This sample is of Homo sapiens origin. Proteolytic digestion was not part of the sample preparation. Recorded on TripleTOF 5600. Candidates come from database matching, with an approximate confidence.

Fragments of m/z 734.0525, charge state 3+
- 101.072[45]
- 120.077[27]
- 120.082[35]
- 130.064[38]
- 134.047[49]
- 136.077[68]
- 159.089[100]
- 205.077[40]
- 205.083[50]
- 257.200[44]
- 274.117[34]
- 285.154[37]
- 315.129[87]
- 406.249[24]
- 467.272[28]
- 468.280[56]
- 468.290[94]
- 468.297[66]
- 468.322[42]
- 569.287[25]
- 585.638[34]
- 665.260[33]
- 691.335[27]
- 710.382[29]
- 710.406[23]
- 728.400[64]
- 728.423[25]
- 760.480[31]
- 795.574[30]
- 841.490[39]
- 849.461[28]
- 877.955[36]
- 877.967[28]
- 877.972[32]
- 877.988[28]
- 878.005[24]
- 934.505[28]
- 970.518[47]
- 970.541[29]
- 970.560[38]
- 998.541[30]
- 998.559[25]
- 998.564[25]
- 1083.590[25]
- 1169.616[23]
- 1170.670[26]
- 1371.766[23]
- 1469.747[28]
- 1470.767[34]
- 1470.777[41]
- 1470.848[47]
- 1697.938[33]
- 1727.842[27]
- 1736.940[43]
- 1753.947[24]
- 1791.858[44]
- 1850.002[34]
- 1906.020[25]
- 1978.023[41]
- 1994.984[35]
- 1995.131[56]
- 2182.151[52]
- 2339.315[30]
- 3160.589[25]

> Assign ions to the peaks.
y1 +D = 134.05; y2 +A = 205.08; b6 = 728.40; b7 +L = 841.49; b8 +E = 970.54; b9 +L = 1083.59; b10 +S = 1170.67; b12 +WN = 1470.77; b14 +LN = 1697.94; b14²⁺ = 849.46; b15²⁺ +G = 877.97; b16²⁺ +L = 934.51; b17²⁺ +Q = 998.54; y3-H2O = 315.13; b4-NH3 = 468.29; b6-H2O = 710.41; b15-H2O = 1736.94; b16-H2O = 1850.00; b17-H2O = 1978.02; internal LNG = 285.15; imm Q = 101.07; imm W = 159.09

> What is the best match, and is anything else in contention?
* RLKSQDLELSWNLNGLQAD: near certain

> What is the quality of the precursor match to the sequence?
Against the calculated m/z of 734.0501, the error is +3.3 ppm.